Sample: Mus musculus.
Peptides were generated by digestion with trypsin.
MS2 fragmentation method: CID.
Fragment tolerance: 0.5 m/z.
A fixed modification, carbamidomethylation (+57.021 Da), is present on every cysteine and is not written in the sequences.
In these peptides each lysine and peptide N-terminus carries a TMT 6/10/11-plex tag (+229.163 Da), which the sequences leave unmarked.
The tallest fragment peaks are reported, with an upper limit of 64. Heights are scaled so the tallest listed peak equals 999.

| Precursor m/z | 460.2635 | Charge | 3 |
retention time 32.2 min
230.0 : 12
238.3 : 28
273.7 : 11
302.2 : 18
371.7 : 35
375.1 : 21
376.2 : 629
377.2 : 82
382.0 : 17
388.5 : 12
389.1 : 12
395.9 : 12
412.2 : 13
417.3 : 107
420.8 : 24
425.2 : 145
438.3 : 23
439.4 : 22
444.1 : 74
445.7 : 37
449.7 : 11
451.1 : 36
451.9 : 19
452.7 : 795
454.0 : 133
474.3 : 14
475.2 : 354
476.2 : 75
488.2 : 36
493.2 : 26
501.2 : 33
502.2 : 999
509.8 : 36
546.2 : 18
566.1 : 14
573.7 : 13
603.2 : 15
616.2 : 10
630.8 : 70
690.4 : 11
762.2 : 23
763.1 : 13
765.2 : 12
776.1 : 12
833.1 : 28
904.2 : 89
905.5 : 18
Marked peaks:
376.2 → y1
475.2 → y2
238.3 → y2^2
501.2 → b3
833.1 → b6
417.3 → b6^2
904.2 → b7
452.7 → b7^2
502.2 → b8^2
493.2 → b8-18^2
454.0 → precursor-18^3
377.2 → y1 13C
476.2 → y2 13C
Matches:
  TAVDCGAVK: almost certain
Modified residues: only the fixed ones
Monoisotopic mass: 1377.7692 Da
Precursor error: -0.4 ppm
Matched intensity: 80%
Bonds covered: 4 of 8
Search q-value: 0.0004